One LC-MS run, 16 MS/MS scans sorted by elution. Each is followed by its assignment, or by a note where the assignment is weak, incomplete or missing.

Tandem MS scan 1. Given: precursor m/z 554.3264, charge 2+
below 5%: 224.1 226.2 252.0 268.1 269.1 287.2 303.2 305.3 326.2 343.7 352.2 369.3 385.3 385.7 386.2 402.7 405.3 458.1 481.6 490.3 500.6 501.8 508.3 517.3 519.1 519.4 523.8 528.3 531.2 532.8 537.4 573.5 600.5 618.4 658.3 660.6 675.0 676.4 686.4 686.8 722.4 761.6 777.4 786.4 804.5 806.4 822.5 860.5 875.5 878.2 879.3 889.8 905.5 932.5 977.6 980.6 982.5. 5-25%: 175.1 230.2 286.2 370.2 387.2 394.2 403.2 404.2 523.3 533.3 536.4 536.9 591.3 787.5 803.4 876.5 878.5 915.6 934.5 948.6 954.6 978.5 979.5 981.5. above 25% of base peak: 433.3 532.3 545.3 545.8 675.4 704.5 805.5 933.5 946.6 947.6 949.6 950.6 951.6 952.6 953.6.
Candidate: (tmtpro)-QGTLTQR
Est. probability: 99%
Monoisotopic mass: 1106.6369 Da
Order taken from the database: none
Assignments: precursor-H2O++ at 545.3 | b4 at 704.5 | b6 at 933.5 | y6 at 675.4 | b1 at 433.3 | b5 at 805.5 | b3 at 591.3 | y1 at 175.1 | y3-NH3 at 387.2 | b6-H2O at 915.6 | y2-NH3 at 286.2 | y3 at 404.2 | b6 13C at 934.5 | b5-H2O at 787.5 | y6 13C at 676.4 | b2 at 490.3 | y5 at 618.4 | b3-H2O at 573.5 | a6 at 905.5 | y2 at 303.2 | y4 at 517.3 | b4-H2O at 686.4 | b5 13C at 806.4

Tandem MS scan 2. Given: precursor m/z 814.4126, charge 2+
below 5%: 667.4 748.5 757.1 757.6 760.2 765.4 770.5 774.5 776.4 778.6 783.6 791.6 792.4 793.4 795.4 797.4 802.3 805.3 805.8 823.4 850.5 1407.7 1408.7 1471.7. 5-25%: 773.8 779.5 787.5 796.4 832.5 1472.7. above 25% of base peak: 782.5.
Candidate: (tmtpro)-GGGQATM(ox)NGPVYR
Est. probability: 60%
Runners-up: other, probability 40%
Assignments: b6 at 776.4 | precursor-H2O++ at 805.3 | a6 at 748.5

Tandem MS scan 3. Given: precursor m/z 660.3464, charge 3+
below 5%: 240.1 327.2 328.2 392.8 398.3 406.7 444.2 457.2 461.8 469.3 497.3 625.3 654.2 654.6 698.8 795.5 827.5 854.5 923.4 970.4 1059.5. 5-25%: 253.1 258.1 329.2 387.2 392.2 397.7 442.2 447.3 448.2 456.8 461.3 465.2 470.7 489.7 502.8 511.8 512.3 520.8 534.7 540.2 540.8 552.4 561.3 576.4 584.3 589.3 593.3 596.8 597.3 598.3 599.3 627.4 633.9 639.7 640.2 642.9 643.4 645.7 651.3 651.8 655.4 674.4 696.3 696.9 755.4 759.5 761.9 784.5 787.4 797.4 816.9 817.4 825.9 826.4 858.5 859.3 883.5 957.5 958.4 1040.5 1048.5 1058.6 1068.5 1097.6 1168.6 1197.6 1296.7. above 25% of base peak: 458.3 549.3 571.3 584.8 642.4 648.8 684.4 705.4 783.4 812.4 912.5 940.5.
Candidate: (tmtpro)-AAHAEHTVAITEDGPR
Est. probability: 99%
Monoisotopic mass: 1978.0193 Da
Order taken from the database: A1-A2, E5-H6, T11-E12, P15-R16
Assignments: b3 at 584.3 | y3 at 329.2 | y8 at 858.5 | b9++ at 596.8 | b8-H2O++ at 552.4 | b13++ at 825.9 | b7++ or y14+++ at 511.8 | a4 at 627.4 | y9 at 957.5 | b4 at 655.4 | b6++ at 461.3 | b13-H2O++ at 816.9 | y7 at 787.4 | b8++ at 561.3 | y10 at 1058.6 | b2 at 447.3 | y8 13C at 859.3 | y6 at 674.4 | y9 13C at 958.4 | b14++ at 854.5 | y10 13C at 1059.5 | y4 at 444.2

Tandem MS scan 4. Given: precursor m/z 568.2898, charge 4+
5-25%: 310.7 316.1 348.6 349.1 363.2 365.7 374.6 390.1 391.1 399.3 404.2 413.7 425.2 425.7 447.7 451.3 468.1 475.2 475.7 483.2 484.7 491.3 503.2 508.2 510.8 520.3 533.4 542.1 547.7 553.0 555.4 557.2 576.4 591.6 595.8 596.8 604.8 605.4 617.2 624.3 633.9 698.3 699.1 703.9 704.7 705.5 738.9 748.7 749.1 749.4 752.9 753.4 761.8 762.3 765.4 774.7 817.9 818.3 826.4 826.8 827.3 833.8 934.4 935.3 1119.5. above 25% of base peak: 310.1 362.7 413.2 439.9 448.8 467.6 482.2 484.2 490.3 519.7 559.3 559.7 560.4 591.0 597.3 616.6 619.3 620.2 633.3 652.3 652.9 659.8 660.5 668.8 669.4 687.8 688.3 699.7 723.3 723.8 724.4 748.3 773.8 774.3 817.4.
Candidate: (tmtpro)-NAPHTAAALGGAWEHGYSR
Est. probability: 99%
Monoisotopic mass: 2269.1313 Da
Order taken from the database: N1-A2, P3-H4, Y17-R19
Assignments: y4 at 482.2 | y5 at 619.3 | y10++ at 560.4 | a3 at 559.3 | b8++ at 519.7 | b12++ at 668.8 | y15++ at 773.8 | y13++ at 687.8 | b15+++ at 597.3 | b5++ at 413.2 | b11++ at 633.3 | y6 at 748.3 | b2 at 490.3 | b7++ at 484.2 | b4++ at 362.7 | y14++ at 723.8 | y5 13C at 620.2 | y12++ at 652.3 | b6++ at 448.8 | b14++ at 826.4 | y4 13C at 483.2 | y7 at 934.4 | b10++ at 604.8 | b13++ at 761.8 | b9++ at 576.4 | y3 at 425.2 | y10 at 1119.5 | b2 13C at 491.3 | y7 13C at 935.3

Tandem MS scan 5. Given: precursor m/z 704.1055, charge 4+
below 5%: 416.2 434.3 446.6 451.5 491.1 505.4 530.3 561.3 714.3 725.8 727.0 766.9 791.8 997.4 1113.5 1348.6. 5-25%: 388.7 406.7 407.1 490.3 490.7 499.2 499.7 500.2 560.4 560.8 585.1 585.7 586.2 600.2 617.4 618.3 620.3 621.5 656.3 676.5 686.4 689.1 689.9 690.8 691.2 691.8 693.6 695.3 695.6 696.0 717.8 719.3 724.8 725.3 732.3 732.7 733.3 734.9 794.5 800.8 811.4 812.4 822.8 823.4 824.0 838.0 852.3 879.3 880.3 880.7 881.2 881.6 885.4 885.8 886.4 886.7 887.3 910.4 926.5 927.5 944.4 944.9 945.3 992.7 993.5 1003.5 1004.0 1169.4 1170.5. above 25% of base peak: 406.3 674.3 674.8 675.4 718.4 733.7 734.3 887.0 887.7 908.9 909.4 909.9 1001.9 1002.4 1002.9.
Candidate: (tmtpro)-EADRLTELDSPIGDADHGSNLQR
Est. probability: 99%
Monoisotopic mass: 2812.3912 Da
Order taken from the database: R4-E7, L8-D9, P11-I12, G13-D14, L21-Q22
Assignments: y6 at 674.3 | b16++ at 1002.4 | b9++ at 674.8 | y14++ at 734.3 | a1 at 406.3 | b14++ at 908.9 | b12++ at 823.4 | y7 at 811.4 | b3 at 620.3 | y5 at 617.4 | y9++ at 499.2 | b10++ at 717.8 | y20+++ at 732.3 | y7 13C at 812.4 | b22+++ at 880.7 | y8 at 926.5 | y11++ at 585.7 | y6-H2O at 656.3 | b7++ at 560.4 | y13++ at 690.8 | y8 13C at 927.5 | y11 at 1169.4 | y5 13C at 618.3 | y3 at 416.2 | b1 at 434.3 | y9 at 997.4 | y4 at 530.3 | b2 at 505.4

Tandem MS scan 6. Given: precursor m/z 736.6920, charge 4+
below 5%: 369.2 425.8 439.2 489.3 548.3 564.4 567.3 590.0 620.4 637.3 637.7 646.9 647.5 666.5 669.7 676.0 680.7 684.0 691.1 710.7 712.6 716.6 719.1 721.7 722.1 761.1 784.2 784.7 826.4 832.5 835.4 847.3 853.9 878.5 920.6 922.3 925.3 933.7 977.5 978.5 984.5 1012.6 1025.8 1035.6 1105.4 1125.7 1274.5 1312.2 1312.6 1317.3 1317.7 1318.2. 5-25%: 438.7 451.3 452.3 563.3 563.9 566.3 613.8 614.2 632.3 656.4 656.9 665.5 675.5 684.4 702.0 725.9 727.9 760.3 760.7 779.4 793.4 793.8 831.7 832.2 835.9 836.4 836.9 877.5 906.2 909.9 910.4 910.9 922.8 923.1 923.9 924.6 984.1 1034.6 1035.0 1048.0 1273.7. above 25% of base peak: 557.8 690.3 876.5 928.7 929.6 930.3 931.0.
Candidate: (tmtpro)-K(tmtpro)LC(cam)DLK(tmtpro)PAQTPNVDK(tmtpro)
Est. probability: 99%
Monoisotopic mass: 2942.7369 Da
Order taken from the database: K1-D4, L5-K6, P7-Q9
Assignments: b10+++ at 690.3 | y5 at 876.5 | y2 at 566.3 | b9+++ at 656.4 | y1 at 451.3 | b10++ at 1035.0 | b14+++ at 832.2 | b12+++ at 760.7 | y5 13C at 877.5 | b13+++ at 793.8 | b4++ at 563.3 | y9 at 1273.7 | y3 at 665.5 | y1 13C at 452.3 | y4 at 779.4 | y6 at 977.5 | y2 13C at 567.3 | y9 13C at 1274.5 | y3 13C at 666.5 | b4 at 1125.7

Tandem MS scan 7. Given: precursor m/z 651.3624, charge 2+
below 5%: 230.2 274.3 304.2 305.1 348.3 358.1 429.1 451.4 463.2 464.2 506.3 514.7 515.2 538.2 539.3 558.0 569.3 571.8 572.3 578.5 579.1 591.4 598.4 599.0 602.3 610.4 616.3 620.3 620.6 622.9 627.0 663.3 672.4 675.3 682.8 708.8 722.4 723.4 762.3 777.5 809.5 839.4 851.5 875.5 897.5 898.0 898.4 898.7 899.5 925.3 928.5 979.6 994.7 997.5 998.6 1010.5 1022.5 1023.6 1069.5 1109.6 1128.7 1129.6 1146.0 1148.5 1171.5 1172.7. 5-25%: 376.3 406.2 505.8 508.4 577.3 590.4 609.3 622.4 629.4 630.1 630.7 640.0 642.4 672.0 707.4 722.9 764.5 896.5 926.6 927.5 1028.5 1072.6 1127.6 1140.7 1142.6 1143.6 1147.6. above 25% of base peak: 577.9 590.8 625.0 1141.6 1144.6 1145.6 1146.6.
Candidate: (tmtpro)-TGPFGYTVR
Est. probability: 90%
Monoisotopic mass: 1300.7100 Da
Order taken from the database: P3-F4
Assignments: y8 at 896.5 | precursor-H2O++ at 642.4 | b8 at 1127.6 | y5-H2O at 577.3 | b6 at 927.5 | b1 at 406.2 | b7 at 1028.5 | b5 at 764.5 | b4 at 707.4 | y7 at 839.4 | b8-H2O at 1109.6 | y8 13C at 897.5 | b7-H2O at 1010.5 | b8 13C at 1128.7 | b6 13C at 928.5

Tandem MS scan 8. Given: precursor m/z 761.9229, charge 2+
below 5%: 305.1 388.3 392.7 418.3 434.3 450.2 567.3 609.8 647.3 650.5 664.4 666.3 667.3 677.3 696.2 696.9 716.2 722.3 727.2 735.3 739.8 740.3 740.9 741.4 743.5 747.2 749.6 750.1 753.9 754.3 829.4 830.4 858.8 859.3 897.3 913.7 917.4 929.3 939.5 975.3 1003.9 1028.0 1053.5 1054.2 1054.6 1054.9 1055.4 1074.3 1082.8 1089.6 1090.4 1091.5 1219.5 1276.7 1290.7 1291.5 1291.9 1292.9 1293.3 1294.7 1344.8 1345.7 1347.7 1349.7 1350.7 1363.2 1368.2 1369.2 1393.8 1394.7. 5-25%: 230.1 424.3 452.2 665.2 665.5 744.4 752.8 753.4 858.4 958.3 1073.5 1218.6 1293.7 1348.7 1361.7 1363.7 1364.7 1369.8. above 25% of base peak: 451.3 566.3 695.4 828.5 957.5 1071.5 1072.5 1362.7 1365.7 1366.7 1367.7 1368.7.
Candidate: (tmtpro)-FNEYVDK(tmtpro)
Est. probability: 99%
Monoisotopic mass: 1521.8324 Da
Order taken from the database: V5-D6
Assignments: b6 at 1072.5 | y1 at 451.3 | y2 or b2 at 566.3 | y5 at 957.5 | y6 at 1071.5 | b3 at 695.4 | y4 at 828.5 | b1 at 452.2 | precursor-H2O++ at 752.8 | b6 13C at 1073.5 | b4 at 858.4 | y3 at 665.5 | a1 at 424.3 | y5 13C at 958.3 | b3-H2O at 677.3 | a3 at 667.3 | b6-NH3 at 1055.4 | y3-H2O at 647.3 | b3 13C at 696.2 | y6-H2O at 1053.5 | y4 13C at 829.4

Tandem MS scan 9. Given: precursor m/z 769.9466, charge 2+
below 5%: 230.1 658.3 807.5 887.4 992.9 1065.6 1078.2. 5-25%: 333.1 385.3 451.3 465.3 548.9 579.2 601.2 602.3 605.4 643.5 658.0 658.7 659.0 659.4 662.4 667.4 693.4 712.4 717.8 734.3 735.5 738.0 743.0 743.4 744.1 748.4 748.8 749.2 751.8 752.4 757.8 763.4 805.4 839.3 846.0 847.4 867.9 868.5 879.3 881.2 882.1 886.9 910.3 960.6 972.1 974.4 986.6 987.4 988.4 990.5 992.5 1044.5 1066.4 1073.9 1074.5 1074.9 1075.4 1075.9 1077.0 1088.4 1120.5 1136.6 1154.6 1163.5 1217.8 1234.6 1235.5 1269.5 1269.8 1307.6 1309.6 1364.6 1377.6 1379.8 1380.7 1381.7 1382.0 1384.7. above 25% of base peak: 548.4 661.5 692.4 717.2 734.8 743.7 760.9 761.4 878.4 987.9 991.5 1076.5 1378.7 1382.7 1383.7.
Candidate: (tmtpro)-C(cam)NLADLPK(tmtpro)
Est. probability: 99%
Monoisotopic mass: 1537.8783 Da
Order taken from the database: none
Assignments: b5 at 878.4 | y3 at 661.5 | y2 at 548.4 | b6 at 991.5 | precursor-H2O++ at 760.9 | b3 at 692.4 | y7 at 1074.5 | b6 13C at 992.5 | b5 13C at 879.3 | y1 at 451.3 | y5 at 847.4 | b1 at 465.3 | y3-H2O at 643.5 | b4 at 763.4 | b2 at 579.2 | y3 13C at 662.4 | y6 at 960.6 | b6-NH3 at 974.4 | b3 13C at 693.4

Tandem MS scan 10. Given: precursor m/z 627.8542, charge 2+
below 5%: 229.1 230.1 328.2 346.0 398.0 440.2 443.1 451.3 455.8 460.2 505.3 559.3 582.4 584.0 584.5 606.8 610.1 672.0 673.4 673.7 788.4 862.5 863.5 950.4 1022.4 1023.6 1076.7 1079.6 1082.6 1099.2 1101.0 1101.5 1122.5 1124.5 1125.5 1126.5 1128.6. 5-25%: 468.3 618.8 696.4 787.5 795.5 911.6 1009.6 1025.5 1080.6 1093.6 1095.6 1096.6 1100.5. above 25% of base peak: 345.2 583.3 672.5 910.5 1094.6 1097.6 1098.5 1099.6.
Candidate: (tmtpro)-YDLVDVAR
Est. probability: 99%
Monoisotopic mass: 1253.6940 Da
Order taken from the database: none
Assignments: b5 at 910.5 | y3 at 345.2 | b2 at 583.3 | y6 at 672.5 | b7 at 1080.6 | precursor-H2O++ at 618.8 | b6 at 1009.6 | b4 at 795.5 | b5 13C at 911.6 | y7 at 787.5 | b3 at 696.4 | b1 at 468.3 | y2-NH3 at 229.1 | y4 at 460.2 | y6 13C at 673.4 | y7 13C at 788.4

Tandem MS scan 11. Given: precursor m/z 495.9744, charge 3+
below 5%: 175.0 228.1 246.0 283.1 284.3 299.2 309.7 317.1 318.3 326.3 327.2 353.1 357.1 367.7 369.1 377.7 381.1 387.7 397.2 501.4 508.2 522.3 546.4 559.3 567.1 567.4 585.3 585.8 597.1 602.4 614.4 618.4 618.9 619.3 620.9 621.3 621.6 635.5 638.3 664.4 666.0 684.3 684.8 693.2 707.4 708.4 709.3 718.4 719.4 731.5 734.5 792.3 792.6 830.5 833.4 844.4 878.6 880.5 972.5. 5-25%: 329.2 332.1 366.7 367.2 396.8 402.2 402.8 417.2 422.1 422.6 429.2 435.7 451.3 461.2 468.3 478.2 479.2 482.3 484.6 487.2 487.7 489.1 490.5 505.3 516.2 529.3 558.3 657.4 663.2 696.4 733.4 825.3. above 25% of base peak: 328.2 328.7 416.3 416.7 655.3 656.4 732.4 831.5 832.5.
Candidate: (tmtpro)-TVLNVPGALAAR
Est. probability: 99%
Monoisotopic mass: 1484.9000 Da
Order taken from the database: T1-V2, G7-L9
Assignments: b5++ at 416.3 | y7++ at 328.2 | y7 at 655.3 | b4 at 732.4 | b5 at 831.5 | b4 13C at 733.4 | b4++ at 366.7 | b2-H2O at 487.2 | b2 at 505.3 | y6 at 558.3 | y8++ at 377.7 | b3 at 618.4 | y2 at 246.0 | y3 at 317.1 | y1 at 175.0

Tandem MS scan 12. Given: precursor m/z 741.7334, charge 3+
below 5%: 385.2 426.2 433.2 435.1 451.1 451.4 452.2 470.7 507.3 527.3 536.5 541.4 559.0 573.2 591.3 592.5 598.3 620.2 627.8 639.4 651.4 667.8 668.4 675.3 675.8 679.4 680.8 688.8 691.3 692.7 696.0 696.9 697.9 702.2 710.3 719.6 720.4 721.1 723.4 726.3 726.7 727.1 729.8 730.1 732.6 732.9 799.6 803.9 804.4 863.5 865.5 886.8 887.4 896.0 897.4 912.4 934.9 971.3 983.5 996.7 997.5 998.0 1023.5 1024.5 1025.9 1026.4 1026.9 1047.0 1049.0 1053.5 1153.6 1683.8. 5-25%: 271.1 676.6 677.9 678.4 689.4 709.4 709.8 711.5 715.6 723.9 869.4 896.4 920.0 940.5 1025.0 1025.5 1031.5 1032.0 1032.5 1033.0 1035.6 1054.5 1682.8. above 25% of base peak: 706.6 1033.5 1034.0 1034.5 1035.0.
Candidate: (tmtpro)-QGTYDAIVAAC(cam)IDRPLR
Est. probability: 98%
Monoisotopic mass: 2222.1802 Da
Order taken from the database: G2-T3, Y4-D5, A9-D13, P15-L16
Assignments: y2-NH3 or y4++ at 271.1 | y12++ at 677.9 | b16++ at 1025.0 | b13 at 1682.8 | b5 at 869.4 | b6 at 940.5 | b14++ at 920.0 | b13 13C at 1683.8 | b7 at 1053.5 | y4 at 541.4 | y16++ at 896.0 | y9++ at 536.5 | b3 at 591.3 | b1 at 433.2

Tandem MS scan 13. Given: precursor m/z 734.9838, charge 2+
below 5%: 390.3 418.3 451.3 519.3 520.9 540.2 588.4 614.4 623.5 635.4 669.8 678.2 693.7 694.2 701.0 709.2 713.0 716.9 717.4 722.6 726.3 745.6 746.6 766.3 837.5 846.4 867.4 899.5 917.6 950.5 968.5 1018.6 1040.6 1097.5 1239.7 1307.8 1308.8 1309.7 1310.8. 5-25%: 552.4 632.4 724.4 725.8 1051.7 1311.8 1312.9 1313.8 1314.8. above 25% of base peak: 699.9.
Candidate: (tmtpro)-LTLLTATK(tmtpro)
Est. probability: 99%
Monoisotopic mass: 1467.9522 Da
Order taken from the database: none
Assignments: y7 at 1051.7 | y4 at 724.4 | b3 at 632.4 | y2 at 552.4 | b1 at 418.3 | y5 at 837.5 | y1 at 451.3 | b4 at 745.6 | y3 at 623.5 | b2 at 519.3 | y6 at 950.5 | b5 at 846.4 | b7 at 1018.6 | b6 at 917.6 | a1 at 390.3 | b4 13C at 746.6

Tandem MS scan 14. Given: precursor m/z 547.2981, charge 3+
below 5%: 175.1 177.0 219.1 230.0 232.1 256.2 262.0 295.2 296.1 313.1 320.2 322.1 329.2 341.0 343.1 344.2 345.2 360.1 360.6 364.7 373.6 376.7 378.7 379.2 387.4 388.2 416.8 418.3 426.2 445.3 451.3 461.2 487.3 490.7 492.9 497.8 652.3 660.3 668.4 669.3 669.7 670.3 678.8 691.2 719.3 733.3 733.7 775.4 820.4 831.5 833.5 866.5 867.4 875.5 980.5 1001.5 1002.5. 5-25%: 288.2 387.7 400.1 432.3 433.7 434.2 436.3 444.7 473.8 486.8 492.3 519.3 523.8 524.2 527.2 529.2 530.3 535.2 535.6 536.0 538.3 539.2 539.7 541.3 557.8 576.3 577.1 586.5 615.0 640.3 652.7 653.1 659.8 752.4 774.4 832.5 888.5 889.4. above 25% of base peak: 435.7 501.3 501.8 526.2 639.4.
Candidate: (tmtpro)-GVDPTNLLGM(ox)FR
Est. probability: 99%
Monoisotopic mass: 1638.8724 Da
Order taken from the database: G1-V2, P4-T5, G9-M10, F11-R12
Assignments: b7++ at 501.3 | y4 at 526.2 | y5 at 639.4 | b6-H2O++ at 435.7 | b6++ at 444.7 | b3 at 576.3 | y4 13C at 527.2 | b6 at 888.5 | b7-H2O++ at 492.3 | precursor-H2O+++ at 541.3 | y5 13C at 640.3 | b5 at 774.4 | y6 at 752.4 | b6 13C at 889.4 | y7 at 866.5 | y2 at 322.1 | y6++ at 376.7 | b2 at 461.2 | b7 at 1001.5 | b5 13C at 775.4 | b7 13C at 1002.5 | y7 13C at 867.4

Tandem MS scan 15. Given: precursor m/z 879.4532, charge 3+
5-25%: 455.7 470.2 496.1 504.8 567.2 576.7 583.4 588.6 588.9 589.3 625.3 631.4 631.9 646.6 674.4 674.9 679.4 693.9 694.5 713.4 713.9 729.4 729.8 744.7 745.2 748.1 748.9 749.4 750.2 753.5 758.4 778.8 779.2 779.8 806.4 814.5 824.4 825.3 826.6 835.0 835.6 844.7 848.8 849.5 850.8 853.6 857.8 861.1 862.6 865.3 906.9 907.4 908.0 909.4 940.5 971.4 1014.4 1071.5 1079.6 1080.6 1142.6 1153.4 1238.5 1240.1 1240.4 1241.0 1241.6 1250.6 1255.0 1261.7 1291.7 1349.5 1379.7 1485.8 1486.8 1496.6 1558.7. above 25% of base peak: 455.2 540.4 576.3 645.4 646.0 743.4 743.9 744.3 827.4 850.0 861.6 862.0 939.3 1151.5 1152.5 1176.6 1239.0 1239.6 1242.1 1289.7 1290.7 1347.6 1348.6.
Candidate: (tmtpro)-FRWDVAPLPVPDDQAETYGR
Est. probability: 99%
Monoisotopic mass: 2635.3355 Da
Order taken from the database: F1-D4, P11-D12, T17-R20
Assignments: y10 at 1151.5 | b8++ at 645.4 | y10 13C at 1152.5 | b8 at 1289.7 | b10++ at 743.4 | y12 13C at 1348.6 | y12 at 1347.6 | b4++ at 455.2 | y10++ at 576.3 | b8 13C at 1290.7 | b6++ at 540.4 | b7 at 1176.6 | y8 at 939.3 | y7 at 824.4 | b9++ at 693.9 | b13++ at 907.4 | b6 at 1079.6 | y8 13C at 940.5 | b12++ at 849.5 | y7 13C at 825.3 | b10 at 1485.8 | b7++ at 588.9 | y12++ at 674.4 | y11 at 1250.6 | y8++ at 470.2 | b4 at 909.4 | a8 at 1261.7 | y4 at 496.1 | b5++ at 504.8 | y5 at 625.3 | b14++ at 971.4

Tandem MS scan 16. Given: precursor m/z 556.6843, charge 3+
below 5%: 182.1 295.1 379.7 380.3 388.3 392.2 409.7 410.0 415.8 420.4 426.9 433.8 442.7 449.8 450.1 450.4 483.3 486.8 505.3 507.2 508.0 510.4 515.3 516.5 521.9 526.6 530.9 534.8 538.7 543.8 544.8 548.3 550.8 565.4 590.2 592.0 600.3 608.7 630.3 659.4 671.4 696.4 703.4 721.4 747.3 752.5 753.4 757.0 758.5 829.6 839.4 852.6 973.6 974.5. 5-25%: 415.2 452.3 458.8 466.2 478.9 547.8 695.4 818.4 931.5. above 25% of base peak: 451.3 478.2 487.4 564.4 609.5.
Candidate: (tmtpro)-IGIAVASGMLK(tmtpro)
Est. probability: 99%
Monoisotopic mass: 1667.0301 Da
Order taken from the database: I1-V5
Assignments: b10++ at 609.5 | y1 at 451.3 | b8-H2O++ at 478.2 | b8++ at 487.4 | y2 at 564.4 | y1 13C at 452.3 | b6++ at 415.2 | b7++ at 458.8 | y3 at 695.4 | y2 13C at 565.4 | b8 at 973.6 | y4 at 752.5 | y5++ at 420.4 | b5++ at 379.7 | b5 at 758.5 | b6 at 829.6 | y4 13C at 753.4 | y3 13C at 696.4 | b8 13C at 974.5

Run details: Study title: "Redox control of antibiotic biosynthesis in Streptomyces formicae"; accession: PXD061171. Sample: Streptomyces formicae. Recorded for this sample: material: whole-cell biomass; medium: SFM agar; time: 5 days growth. Cleaved with trypsin. Tandem mass spectra were obtained on Orbitrap Eclipse by means of CID fragmentation. Fragment m/z values are accurate only to about 0.5.